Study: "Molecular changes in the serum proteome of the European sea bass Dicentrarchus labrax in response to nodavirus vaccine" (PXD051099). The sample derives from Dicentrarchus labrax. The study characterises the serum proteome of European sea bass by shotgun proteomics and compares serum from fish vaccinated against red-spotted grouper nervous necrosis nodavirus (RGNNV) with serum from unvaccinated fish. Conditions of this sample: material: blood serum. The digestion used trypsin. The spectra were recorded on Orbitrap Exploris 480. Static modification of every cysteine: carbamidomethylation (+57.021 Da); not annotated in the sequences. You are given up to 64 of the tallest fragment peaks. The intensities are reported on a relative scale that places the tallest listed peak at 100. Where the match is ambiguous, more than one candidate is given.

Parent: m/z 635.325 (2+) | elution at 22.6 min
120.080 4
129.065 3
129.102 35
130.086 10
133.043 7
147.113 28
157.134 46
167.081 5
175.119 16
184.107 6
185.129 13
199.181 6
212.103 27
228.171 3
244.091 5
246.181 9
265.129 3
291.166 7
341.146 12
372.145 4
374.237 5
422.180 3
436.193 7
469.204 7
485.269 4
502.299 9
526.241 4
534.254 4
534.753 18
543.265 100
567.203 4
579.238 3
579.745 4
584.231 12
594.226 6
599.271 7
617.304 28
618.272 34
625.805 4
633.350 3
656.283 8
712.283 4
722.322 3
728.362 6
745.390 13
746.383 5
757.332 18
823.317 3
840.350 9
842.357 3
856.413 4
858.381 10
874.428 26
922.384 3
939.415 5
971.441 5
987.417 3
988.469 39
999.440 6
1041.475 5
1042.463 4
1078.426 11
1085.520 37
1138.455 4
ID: ALPNEQDQQVK [confident]
Modified residues: none | Calculated monoisotopic mass: 1268.6361 Da | Matched intensity: 65% | Residues whose order the peaks leave open: A1-L2, Q6-D7
Peak labels:
m/z 129.102: y1-H2O
m/z 130.086: y1-NH3
m/z 147.113: y1
m/z 157.134: a2
m/z 184.107: int(PN-CO)
m/z 185.129: b2
m/z 212.103: int(PN)
m/z 228.171: y2-H2O
m/z 244.091: int(NE)
m/z 246.181: y2
m/z 341.146: int(PNE)
m/z 374.237: y3
m/z 469.204: int(PNEQ)
m/z 485.269: y4-NH3
m/z 502.299: y4
m/z 534.254: y9-H2O(2+)
m/z 534.753: y9-NH3(2+)
m/z 543.265: y9(2+)
m/z 584.231: int(PNEQD)
m/z 728.362: y6-NH3
m/z 745.390: y6
m/z 856.413: y7-H2O
m/z 874.428: y7
m/z 971.441: y8-NH3
m/z 988.469: y8
m/z 1085.520: y9